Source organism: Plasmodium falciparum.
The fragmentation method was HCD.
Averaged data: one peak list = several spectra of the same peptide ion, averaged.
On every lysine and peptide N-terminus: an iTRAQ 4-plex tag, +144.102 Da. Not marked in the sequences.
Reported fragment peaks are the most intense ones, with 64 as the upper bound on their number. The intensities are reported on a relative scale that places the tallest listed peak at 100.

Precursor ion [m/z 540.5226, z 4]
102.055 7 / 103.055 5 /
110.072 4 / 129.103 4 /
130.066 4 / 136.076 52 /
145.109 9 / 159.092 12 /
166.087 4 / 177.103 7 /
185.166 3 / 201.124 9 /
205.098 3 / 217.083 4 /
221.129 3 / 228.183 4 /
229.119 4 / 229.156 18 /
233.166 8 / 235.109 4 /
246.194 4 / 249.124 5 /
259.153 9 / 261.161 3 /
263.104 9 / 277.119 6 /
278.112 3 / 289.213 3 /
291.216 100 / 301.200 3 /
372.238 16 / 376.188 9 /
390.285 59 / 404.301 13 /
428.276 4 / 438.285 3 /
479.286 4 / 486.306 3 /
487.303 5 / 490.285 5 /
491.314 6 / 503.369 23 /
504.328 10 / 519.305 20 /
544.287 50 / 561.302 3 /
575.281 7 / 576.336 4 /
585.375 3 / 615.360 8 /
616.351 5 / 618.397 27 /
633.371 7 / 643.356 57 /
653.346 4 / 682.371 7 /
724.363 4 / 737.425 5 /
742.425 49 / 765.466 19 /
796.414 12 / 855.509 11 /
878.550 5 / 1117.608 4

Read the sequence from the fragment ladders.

Charge 4+ and m/z 540.5226 put the neutral mass of the precursor at 2158.061 Da.

y ladder (C-terminus first), start = water + proton (19.018):
y1 291.216: +272.198 = K(+144.10)
y2 390.285: +99.069 = V
y3 504.328: +114.043 = N
y4 633.371: +129.043 = E
Last y ion to MH+: 1525.70 = a gap that this step does not resolve

The b-ion series, read from the N-terminus, with a start of 1.007 (one proton):
b1 259.153: +258.146 = N with the terminal +144.10
b2 372.238: +113.085 = L/I
b3 519.305: +147.067 = F
b4 682.371: +163.066 = Y
b5 796.414: +114.043 = N

Given the precursor mass, the b ion at 796.414 and the y ion at 633.371 break bonds that are 730.29 apart: a gap that this step does not resolve

The steps fix NLFYN<730.29>ENVK, where a mass stands for residues that they leave open. Any L could be I.

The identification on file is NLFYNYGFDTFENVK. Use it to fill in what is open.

YGFDTF accounts for the 730.29 gap (calc. 730.296).
Whole peptide: calculated 2158.061 Da, measured 2158.061.

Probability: 99%
Peak annotations: {"imm E": 102.06, "imm Y": 136.08, "cleaved tag": 145.11, "int GF-CO": 177.10, "int GF": 205.10, "int DT": 217.08, "int TF-CO": 221.13, "int LF-CO": 233.17, "int FD-CO": 235.11, "int TF": 249.12, "b1": 259.15, "int LF": 261.16, "int FD": 263.10, "int FE": 277.12, "int YN": 278.11, "y1": 291.22, "b2": 372.24, "y2": 390.29, "y3-NH3": 487.30, "a3": 491.31, "y3": 504.33, "b3": 519.31, "y4-H2O": 615.36, "y4-NH3": 616.35, "y4": 633.37, "b4": 682.37, "b5": 796.41}